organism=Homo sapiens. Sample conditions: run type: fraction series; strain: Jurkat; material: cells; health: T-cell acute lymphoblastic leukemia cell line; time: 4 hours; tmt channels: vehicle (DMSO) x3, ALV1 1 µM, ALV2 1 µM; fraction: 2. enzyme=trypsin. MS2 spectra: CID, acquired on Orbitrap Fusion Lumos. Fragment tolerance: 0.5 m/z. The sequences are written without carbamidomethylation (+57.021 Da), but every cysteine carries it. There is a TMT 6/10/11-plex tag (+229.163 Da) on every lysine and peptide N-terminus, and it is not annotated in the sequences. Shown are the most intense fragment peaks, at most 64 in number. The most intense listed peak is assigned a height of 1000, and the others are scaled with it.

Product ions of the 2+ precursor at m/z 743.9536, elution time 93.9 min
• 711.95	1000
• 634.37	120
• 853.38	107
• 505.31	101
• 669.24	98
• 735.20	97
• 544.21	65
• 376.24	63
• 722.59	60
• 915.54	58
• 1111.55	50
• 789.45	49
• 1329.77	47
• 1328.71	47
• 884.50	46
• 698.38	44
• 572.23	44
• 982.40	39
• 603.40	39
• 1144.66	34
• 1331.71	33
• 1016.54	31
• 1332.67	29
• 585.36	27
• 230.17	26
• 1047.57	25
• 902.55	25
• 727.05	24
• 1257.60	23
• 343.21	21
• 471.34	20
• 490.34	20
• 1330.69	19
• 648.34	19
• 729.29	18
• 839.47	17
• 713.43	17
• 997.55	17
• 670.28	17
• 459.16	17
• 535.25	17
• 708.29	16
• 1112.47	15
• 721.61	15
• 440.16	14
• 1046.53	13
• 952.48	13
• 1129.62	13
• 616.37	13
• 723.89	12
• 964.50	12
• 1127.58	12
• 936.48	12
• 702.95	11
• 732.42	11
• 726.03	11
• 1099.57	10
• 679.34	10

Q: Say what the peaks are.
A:
376.24 → y1
490.34 → y2
603.40 → y3
789.45 → y5
902.55 → y6
1016.54 → y7
1144.66 → y8
343.21 → b1
471.34 → b2
698.38 → b4
997.55 → b7
1111.55 → b8
735.20 → precursor-18(2+)
1112.47 → b8 13C

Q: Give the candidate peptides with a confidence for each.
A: LQNLGELNK (0.99)

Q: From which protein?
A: Sestrin-1 (SESN1, Q9Y6P5), residues 161 to 169.

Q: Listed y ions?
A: y1, y2, y3, y5, y6, y7 and y8.